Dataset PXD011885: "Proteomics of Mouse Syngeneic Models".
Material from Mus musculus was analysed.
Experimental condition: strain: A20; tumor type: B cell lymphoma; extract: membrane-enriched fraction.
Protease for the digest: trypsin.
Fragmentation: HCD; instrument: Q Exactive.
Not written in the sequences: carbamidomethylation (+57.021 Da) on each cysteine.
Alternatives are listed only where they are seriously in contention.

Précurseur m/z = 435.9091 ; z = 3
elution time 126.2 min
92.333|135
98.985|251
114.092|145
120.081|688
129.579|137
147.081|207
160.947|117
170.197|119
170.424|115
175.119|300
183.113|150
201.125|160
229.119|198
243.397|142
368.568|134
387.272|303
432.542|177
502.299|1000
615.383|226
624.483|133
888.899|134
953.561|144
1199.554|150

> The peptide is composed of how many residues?
Its length is 11 residues.

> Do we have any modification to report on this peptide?
Modifications to report: none.

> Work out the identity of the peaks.
175.119 [y1], 387.272 [y3], 502.299 [y4], 615.383 [y5], 229.119 [b2], 201.125 [a2], 120.081 [imm. F]

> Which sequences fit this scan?
1. EVLDSFLDLVR | near certain, 99%